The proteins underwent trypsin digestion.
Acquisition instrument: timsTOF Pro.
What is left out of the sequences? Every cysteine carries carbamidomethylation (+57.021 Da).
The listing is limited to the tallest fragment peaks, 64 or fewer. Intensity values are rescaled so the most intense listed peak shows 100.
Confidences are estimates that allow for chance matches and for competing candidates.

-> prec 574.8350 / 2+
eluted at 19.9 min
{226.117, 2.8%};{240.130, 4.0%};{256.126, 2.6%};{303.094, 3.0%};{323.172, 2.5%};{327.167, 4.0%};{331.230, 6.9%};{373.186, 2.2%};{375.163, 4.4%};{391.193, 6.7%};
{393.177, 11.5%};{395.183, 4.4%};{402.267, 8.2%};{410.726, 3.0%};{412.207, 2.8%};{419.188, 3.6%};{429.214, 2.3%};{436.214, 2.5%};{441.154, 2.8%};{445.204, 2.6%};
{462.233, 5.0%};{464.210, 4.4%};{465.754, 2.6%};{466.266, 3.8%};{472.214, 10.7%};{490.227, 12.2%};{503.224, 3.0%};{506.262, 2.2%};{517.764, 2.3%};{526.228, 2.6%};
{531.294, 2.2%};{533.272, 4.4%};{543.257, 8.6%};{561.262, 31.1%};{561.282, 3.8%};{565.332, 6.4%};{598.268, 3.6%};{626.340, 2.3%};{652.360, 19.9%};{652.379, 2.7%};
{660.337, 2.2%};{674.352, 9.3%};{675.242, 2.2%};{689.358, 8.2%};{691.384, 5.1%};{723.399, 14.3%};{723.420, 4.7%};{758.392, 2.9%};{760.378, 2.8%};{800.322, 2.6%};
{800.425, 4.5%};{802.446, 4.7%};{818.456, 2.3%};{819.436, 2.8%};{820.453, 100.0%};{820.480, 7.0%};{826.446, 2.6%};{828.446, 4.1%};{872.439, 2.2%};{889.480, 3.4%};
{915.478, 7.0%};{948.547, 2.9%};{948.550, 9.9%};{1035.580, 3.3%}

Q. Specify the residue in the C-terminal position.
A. Lysine (K)

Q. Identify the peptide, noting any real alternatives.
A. LSKPASYAAIK
Estimated confidence: 99%

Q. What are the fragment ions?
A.
- y8, 820.453
- int PASYAA, 561.262
- y6, 652.360
- y7, 723.399
- int PASYA, 490.227
- int ASYA, 393.177
- y9, 948.550
- y4, 402.267
- y3, 331.230
- y5, 565.332
- y8-H2O, 802.446
- b8-H2O, 800.425
- y9-NH3 2+, 466.266
- int PASY, 419.188
- b9, 889.480
- y10, 1035.580
- y8 2+, 410.726
- int PAS, 256.126
- b8, 818.456
- b9-NH3, 872.439

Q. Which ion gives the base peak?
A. Identity of m/z 820.453: y8 - the last 8 residues (PASYAAIK), charge 1+.

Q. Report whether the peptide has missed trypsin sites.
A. The peptide contains none.